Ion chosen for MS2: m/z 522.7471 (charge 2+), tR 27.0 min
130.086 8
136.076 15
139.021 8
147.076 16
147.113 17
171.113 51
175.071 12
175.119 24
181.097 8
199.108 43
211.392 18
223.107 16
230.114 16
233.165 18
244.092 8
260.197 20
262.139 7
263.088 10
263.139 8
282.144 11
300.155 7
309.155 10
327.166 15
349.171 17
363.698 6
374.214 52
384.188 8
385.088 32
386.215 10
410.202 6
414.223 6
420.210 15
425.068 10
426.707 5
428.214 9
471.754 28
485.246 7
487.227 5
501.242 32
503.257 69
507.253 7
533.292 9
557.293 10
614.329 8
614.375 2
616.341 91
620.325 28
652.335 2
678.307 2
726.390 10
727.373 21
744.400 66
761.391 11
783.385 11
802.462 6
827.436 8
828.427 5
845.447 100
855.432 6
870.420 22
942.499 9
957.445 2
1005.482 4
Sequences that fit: {"SSSYSLASDK": "very strong"}
Elemental formula: C43H69N11O19
Monoisotopic mass: 1043.4771 Da
Precursor error: +2.4 ppm
Bonds covered: 9 of 9
Protein's organism: Mus musculus
Assignments: 147.113 is y1+ +K; 262.139 is y2+ +D; 349.171 is y3+ +S; 420.210 is y4+ +A; 533.292 is y5+ +L; 620.325 is y6+ +S; 783.385 is y7+ +Y; 870.420 is y8+ +S; 957.445 is y9+ +S; 175.071 is b2+ +SS; 130.086 is y1-NH3+; 426.707 is y8-H2O++; 244.092 is b3-H2O+; 678.307 is b7-H2O+; 147.076 is a2+; 136.076 is Y immonium
Another precursor seems to contribute: TPTQLEGAAR/2 at m/z 522.28, with 175.119 is y1+; 199.108 is b2+; 300.155 is b3+; 374.214 is y4+; 428.214 is b4+; 503.257 is y5+; 616.341 is y6+; 744.400 is y7+; 845.447 is y8+; 942.499 is y9+

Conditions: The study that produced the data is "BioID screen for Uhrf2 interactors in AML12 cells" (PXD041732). Sample from Mus musculus. Cells lysed in BioID buffer; biotinylated proteins captured on streptavidin Dynabeads, washed, on-bead trypsin digestion overnight; peptides in 3% acetonitrile/0.1% formic acid analysed by LC-MS/MS on a Q Exactive HF. Sample details: strain: AML12; material: hepatocyte cell line cells; genotype: doxycycline-inducible Uhrf2-BioID; treatment: doxycycline + MG-132; dose: doxycycline 10 ug/ml, MG-132 5 uM; medium: DMEM, 10% FBS, 1% penicillin/streptomycin, 50 uM biotin; extract: streptavidin pull-down of biotinylated proteins. Proteins were cut into peptides with trypsin. The data come from Q Exactive HF.